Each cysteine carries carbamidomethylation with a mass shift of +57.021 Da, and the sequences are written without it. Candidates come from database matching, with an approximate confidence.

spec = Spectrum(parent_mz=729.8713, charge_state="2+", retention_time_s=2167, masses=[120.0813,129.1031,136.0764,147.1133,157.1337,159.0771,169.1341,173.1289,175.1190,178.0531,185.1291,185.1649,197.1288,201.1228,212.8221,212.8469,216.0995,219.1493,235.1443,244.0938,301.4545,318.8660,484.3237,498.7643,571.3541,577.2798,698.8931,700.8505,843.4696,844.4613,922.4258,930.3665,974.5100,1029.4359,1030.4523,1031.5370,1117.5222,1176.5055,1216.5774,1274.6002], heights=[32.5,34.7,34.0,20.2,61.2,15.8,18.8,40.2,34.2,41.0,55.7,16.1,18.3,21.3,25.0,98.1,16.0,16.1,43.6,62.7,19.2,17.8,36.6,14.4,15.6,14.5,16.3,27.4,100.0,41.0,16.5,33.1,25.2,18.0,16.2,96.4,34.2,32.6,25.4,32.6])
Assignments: a_2 at 157.1337; y_1 at 175.1190; b_2 at 185.1291; int. DGA at 244.0938; y_4 at 484.3237; y_5 at 571.3541; y_8 at 843.4696; y_9 at 974.5100; y_10 at 1031.5370; y_13 at 1274.6002
Top hit: AIDGAGMGSQSPVLR
Confidence: high
Formula: C60H103N19O21S | Mass error: -1.1 ppm | Matched intensity: 39% | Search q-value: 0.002 | Source protein: Polypyrimidine tract-binding protein 1 (ptbp1a, Q503D3) | Location: 181-195 | Protein's organism: Danio rerio | Observed mass: 1457.728 Da | Peptide ends: one end was not made by the enzyme | Order taken from the database: A1-I2, D3-A5, G8-Q10, P12-L14

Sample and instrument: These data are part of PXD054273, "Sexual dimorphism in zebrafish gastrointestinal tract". Biological source: Danio rerio. Conditions of this sample: material: gastrointestinal tract. For digestion, trypsin was used. Fragmentation by HCD; spectra measured on Q Exactive HF.